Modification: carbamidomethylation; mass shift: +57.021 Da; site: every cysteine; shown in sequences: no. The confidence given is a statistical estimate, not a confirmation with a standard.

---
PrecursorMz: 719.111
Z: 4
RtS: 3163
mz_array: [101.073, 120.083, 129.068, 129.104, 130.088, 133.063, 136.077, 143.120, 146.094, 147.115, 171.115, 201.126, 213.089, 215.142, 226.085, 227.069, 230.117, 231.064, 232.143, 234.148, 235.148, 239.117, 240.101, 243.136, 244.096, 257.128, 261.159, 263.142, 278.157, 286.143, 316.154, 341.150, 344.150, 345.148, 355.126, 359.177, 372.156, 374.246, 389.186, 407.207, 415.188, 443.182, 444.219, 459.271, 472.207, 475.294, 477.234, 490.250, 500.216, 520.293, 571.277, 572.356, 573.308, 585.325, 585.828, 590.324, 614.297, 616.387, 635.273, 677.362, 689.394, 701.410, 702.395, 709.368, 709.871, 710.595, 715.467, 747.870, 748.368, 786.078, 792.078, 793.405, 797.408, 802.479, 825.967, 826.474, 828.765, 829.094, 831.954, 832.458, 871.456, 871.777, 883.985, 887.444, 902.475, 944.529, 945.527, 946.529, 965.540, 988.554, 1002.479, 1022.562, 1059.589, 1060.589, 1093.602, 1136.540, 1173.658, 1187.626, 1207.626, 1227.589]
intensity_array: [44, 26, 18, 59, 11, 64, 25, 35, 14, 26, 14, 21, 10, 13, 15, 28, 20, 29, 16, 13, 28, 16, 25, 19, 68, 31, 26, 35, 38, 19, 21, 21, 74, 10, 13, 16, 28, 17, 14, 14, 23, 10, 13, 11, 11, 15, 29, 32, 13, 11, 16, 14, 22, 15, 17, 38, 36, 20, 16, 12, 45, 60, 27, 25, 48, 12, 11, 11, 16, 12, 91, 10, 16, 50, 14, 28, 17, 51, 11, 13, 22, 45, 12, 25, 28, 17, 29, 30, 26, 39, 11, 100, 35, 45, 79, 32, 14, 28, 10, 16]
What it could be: {"DQQQPDTEKPIVTEKDMEQIIEMK": 0.90}
PTMs: none; Chemical formula: C121H201N31O45S2; Matched intensity: 21%; Backbone bonds with an ion: 9 of 23; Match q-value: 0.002; Source protein: ATP-dependent Clp protease ATP-binding subunit (RAK27_07460, A0AAW9K242); Protein's organism: Carnobacterium maltaromaticum; Precursor neutral mass: 2872.415 Da; Order taken from the database: D1-Q2, P5-K9, P10-I11, T13-K15, D16-E22
Marked peaks: 101.073: imm Q | 129.104: y1-H2O | 130.088: y1-NH3 | 147.115: y1 | 226.085: b2-H2O | 227.069: b2-NH3 | 244.096: b2 | 278.157: y2 | 355.126: b3-NH3 | 372.156: b3 | 389.186: y3-H2O | 500.216: b4 | 747.870: y12²⁺ | 748.368: y12²⁺ M+1 | 792.078: y20³⁺ | 797.408: y13²⁺ | 902.475: y15²⁺ | 1136.540: y9
Apparently also in the isolation window: GLDISGVTHVYNYDIPQDPESYVHR, 4+, precursor 719.36. Ions: 171.115: b2 | 286.143: b3 | 887.444: y7 | 1002.479: y8 | 1227.589: y10

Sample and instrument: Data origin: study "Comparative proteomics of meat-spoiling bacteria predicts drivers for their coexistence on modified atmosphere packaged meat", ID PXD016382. Sample details: material: bacterial cells; medium: meat simulation medium; time: exponential growth phase. The protease here was trypsin. Fragmentation was carried out by HCD, with Q Exactive HF-X as the instrument.